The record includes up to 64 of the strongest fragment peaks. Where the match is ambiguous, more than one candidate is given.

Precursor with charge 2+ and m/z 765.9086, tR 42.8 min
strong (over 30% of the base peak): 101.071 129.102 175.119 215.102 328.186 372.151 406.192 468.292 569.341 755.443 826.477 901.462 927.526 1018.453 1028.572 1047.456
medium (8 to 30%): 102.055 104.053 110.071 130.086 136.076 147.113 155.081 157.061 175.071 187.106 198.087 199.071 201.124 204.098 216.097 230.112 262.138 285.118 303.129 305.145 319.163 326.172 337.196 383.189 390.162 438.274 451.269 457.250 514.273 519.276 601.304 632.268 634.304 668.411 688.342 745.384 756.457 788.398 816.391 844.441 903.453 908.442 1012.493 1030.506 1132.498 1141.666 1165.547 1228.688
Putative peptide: SSQSLTTASVTPPVR
Assignment confidence: 0.99
Species: Drosophila melanogaster
Observed mass: 1529.803 Da
Residues the ladder does not order: P12-V14
Fragment matches: immonium Q 101.071, b2-H2O 157.061, b2 175.071, y1 175.119, b3-H2O 285.118, b3 303.129, b4-H2O 372.151, b4 390.162, y4-NH3 451.269, y4 468.292, y5 569.341, y6 668.411, y7 755.443, y8 826.477, y9 927.526, y10 1028.572, y11 1141.666, y12 1228.688

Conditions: The sample comes from Drosophila melanogaster. Protease for the digest: trypsin. Tandem mass spectra were obtained on Q Exactive by means of HCD fragmentation.